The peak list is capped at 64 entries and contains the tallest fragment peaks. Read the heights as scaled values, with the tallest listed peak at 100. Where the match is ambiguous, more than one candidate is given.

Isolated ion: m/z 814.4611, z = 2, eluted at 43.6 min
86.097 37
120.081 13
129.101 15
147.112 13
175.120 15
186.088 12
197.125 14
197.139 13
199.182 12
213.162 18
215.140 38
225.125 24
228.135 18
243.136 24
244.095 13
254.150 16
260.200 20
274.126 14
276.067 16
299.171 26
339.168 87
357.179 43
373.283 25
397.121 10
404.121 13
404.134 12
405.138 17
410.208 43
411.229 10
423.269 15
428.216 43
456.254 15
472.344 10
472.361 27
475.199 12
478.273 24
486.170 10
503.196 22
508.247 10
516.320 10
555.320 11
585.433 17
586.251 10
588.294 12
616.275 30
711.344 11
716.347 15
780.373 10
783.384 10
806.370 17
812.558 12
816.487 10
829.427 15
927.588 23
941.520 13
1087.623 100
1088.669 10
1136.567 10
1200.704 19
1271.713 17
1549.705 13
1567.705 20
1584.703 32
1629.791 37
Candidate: ELNAIC[+57.0215]DQVLVLLK
ID confidence: near certain
Runners-up: none close
Elemental formula: C72H126N18O22S | Monoisotopic mass: 1626.9015 Da | Error: +3.8 ppm | Cleavages seen: 11 of 13 | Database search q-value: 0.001 | Precursor neutral mass: 1626.908 Da | Residues the ladder does not order: E1-L2, Q8-V9
Ion assignments: 86.10 [immonium L/I], 129.10 [y1-H2O], 147.11 [y1], 186.09 [int. NA], 213.16 [int. VL], 215.14 [a2], 225.13 [b2-H2O], 228.14 [int. LN], 243.14 [b2], 244.10 [int. DQ], 260.20 [y2], 274.13 [int. IC[+57.0215]], 276.07 [int. C[+57.0215]D], 299.17 [int. LNA], 339.17 [b3-H2O], 357.18 [b3], 373.28 [y3], 404.12 [int. C[+57.0215]DQ], 410.21 [b4-H2O], 428.22 [b4], 456.25 [int. DQVL], 472.34 [y4], 503.20 [int. C[+57.0215]DQV], 585.43 [y5], 812.56 [y7], 927.59 [y8], 1087.62 [y9], 1200.70 [y10], 1271.71 [y11]

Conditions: Origin (species): Schistosoma haematobium. Sample conditions: run type: fraction series; strain: Egyptian strain; extract: OFFGEL fraction, trypsin digest; fraction: 5. The proteins were cleaved with trypsin. Data were collected on TripleTOF 5600.